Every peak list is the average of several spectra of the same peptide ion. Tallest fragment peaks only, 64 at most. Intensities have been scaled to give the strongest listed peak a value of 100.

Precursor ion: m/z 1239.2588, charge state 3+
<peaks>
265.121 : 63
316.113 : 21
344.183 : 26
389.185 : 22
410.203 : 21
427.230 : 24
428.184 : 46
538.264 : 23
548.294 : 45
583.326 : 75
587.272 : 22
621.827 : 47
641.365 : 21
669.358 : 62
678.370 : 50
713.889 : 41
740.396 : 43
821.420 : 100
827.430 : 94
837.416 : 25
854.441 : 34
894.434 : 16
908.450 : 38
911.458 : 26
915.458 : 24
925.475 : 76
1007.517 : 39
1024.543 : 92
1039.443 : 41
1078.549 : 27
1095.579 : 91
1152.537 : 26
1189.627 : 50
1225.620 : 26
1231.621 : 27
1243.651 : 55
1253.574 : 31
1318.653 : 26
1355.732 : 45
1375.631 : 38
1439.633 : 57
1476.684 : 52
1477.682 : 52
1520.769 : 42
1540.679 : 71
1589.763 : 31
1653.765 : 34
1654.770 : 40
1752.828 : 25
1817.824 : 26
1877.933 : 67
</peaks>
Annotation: 265.121 y(2) +M(ox)V, 428.184 y(3) +Y, 1039.443 y(9), 1253.574 y(11) +TL, 1439.633 y(13) +GE, 1540.679 y(14) +T, 1653.765 y(15) +I, 427.230 b(5), 669.358 b(7) +EI, 740.396 b(8) +A, 854.441 b(9) +N, 925.475 b(10) +A, 1024.543 b(11) +V, 1095.579 b(12) +A, 1355.732 b(14) +FL, 1375.631 y(13)-CH4SO, 1476.684 y(14)-CH4SO, 1589.763 y(15)-CH4SO, 1752.828 y(16)-CH4SO, 410.203 b(5)-NH3, 538.264 b(6)-H2O, 837.416 b(9)-NH3, 908.450 b(10)-NH3, 1007.517 b(11)-NH3, 1078.549 b(12)-NH3, 1225.620 b(13)-NH3, 641.365 a(7), 316.113 internal-DEA, 344.183 internal-ETL, 1477.682 y(14)-CH4SO isotope, 1654.770 y(15) isotope
Sequence: LGGAQEIANAVAFLASDEAAYITGETLHVNGGM(ox)YM(ox)V (90%)
Chemical formula: C162H251N41O55S2; Monoisotopic mass: 3714.7546 Da; Intensity explained: 60%; Cleavages seen: 15 of 35; From protein: 3-oxoacyl-[acyl-carrier-protein] reductase FabG (fabG, P0AEK2); Location: 209-244

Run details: Material from Escherichia coli was analysed. Fragmentation was carried out by HCD.